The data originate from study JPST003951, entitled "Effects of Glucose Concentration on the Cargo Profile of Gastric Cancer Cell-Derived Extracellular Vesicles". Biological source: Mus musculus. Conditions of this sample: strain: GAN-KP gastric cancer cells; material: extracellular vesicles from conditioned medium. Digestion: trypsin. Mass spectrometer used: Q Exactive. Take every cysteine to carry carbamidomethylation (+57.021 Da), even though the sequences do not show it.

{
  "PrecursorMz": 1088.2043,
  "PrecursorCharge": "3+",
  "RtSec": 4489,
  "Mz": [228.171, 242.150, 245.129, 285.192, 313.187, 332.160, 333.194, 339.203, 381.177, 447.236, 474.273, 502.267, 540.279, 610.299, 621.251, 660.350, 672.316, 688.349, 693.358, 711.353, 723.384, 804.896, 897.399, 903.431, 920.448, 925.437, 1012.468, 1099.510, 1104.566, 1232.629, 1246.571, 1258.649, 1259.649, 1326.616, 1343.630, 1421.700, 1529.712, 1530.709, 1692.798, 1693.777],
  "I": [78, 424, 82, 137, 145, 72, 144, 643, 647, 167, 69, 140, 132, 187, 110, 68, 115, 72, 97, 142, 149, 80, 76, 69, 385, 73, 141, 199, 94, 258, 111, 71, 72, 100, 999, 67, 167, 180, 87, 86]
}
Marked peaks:
- 333.19: y2 +WK
- 447.24: y3 +N
- 610.30: y4 +Y
- 723.38: y5 +L
- 925.44: y7 +SD
- 1012.47: y8 +S
- 1099.51: y9 +S
- 1246.57: y10 +F
- 1343.63: y11 +P
- 672.32: y11²⁺
- 1529.71: y12 +W
- 242.15: b3 +AIG
- 313.19: b4 +A
- 693.36: b8
- 1104.57: b12
- 1232.63: b13 +Q
- 1326.62: y11-NH3
- 1530.71: y27-H2O²⁺
- 285.19: a4
- 245.13: int. PF
- 332.16: int. PFS
- 339.20: int. LQP
- 381.18: int. PPAD
- 502.27: int. PLQY
- 540.28: int. PNSLQ
- 621.25: int. PFSSSD
- 688.35: int. PLQYW
Match: AIGAPPADPNSLQPLQYWPFSSSDLYNWK
Est. probability: 0.99
Mods: none; Molecular formula: C153H216N36O44; Precursor mass error: +4.3 ppm; Bonds covered: 15 of 28; Taxon: Mus musculus; Measured neutral mass: 3261.591 Da; Order not fixed by the main ion series: A1-G3, P5-D8, P9-L12, P14-Y17, S23-D24, W28-K29